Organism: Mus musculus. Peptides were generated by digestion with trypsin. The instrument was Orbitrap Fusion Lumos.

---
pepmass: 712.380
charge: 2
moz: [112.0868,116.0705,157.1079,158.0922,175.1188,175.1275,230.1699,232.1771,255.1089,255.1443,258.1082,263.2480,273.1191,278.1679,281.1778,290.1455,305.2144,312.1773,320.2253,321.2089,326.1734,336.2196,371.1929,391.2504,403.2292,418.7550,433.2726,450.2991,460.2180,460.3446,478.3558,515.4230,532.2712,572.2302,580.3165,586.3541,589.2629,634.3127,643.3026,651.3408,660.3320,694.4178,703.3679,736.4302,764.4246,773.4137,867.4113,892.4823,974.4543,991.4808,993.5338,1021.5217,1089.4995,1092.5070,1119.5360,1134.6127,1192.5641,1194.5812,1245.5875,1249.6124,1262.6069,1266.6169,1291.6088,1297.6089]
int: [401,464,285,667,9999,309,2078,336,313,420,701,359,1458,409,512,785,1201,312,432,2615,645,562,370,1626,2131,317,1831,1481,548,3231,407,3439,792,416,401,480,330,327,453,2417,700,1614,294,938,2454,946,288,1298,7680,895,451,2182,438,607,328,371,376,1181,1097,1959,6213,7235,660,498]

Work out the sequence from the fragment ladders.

Neutral mass 1422.745 Da (precursor m/z 712.380, 2+).

The y series goes from the C-terminus, and its starting value is water plus a proton (19.018):
y1 175.1188: +156.1010 = R
y2 290.1455: +115.0267 = D
y3 403.2292: +113.0837 = L/I
y4 532.2712: +129.0420 = E
y5 660.3320: +128.0608 = Q
y6 773.4137: +113.0817 = L/I
y(n) 991.4808: +218.0671 = a gap consistent with A + M(+15.99), or M + S
Gap from the last y ion to MH+: 432.27 = Q with the terminal +304.21

Stepping through the b ions from the N-terminus, beginning from a proton (1.007):
b1 433.2726: +432.2653 = Q with the terminal +304.21
b(n) 651.3408: +218.0682 = a gap consistent with A + M(+15.99), or M + S
b(n) 764.4246: +113.0838 = L/I
b(n) 892.4823: +128.0577 = Q
b(n) 1021.5217: +129.0394 = E
b(n) 1134.6127: +113.0910 = L/I
Remaining mass between the last b ion and MH+ - H2O: 271.13 = a gap consistent with D + R

These singly charged ions give only part of the sequence: [+304.2071]-Q[gap 218.0682]LQELDR. L = Leu or Ile.

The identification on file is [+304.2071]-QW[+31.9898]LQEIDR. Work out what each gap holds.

Gap 218.0682 -> W[+31.9898] (218.069)
Its calculated mass is 1422.743 Da, and the precursor gives 1422.745.

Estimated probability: 90%
Labelled peaks: 112.0868 (imm(R-NH3)), 157.1079 (y1-H2O), 158.0922 (y1-NH3), 175.1188 (y1), 258.1082 (internal-QE), 273.1191 (y2-NH3), 290.1455 (y2), 305.2144 (cleaved tag), 371.1929 (internal-LQE), 403.2292 (y3), 433.2726 (b1), 460.2180 (internal-W[+31.9898]LQ), 532.2712 (y4), 589.2629 (internal-W[+31.9898]LQE), 634.3127 (b2-NH3), 643.3026 (y5-NH3), 651.3408 (b2), 660.3320 (y5), 703.3679 (p-H2O++), 736.4302 (a3), 764.4246 (b3), 773.4137 (y6), 892.4823 (b4), 974.4543 (y7-NH3), 991.4808 (y7), 993.5338 (a5), 1021.5217 (b5), 1134.6127 (b6)